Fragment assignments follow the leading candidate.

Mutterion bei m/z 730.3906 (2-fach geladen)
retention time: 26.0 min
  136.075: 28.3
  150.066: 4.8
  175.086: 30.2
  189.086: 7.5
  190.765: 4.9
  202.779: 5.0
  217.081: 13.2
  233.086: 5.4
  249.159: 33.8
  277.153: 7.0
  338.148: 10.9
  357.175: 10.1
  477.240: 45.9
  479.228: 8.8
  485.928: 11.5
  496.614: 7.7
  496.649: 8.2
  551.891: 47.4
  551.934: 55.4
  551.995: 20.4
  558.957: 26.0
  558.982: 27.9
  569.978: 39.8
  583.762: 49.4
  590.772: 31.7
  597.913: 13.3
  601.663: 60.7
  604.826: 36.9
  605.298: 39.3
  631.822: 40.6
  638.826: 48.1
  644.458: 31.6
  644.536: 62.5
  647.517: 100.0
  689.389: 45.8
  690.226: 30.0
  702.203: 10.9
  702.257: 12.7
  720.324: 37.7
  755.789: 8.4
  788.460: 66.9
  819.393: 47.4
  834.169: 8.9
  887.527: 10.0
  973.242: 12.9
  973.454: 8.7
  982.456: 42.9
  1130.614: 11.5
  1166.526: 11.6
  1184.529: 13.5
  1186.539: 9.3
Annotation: y5 (477.240) | y7 (689.389) | y8 (788.460) | y9 (887.527) | y11 (1130.614) | b2 (217.081) | a2 (189.086)
Candidate peptides:
* SEIDQVVLVGGSTR (good)
Molecular formula: C61H106N18O23; Precursor error: -0.8 ppm; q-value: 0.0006; Neutral mass: 1458.767 Da; Residues whose order the peaks leave open: S1-E2, D4-Q5, L8-V9, G10-R14

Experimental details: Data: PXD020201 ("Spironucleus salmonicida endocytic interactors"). Sample organism: Spironucleus salmonicida. Experimental condition: extract: native anti-HA co-immunoprecipitation eluate. Proteins were digested with trypsin. The experiment used Orbitrap Fusion Lumos as its mass spectrometer.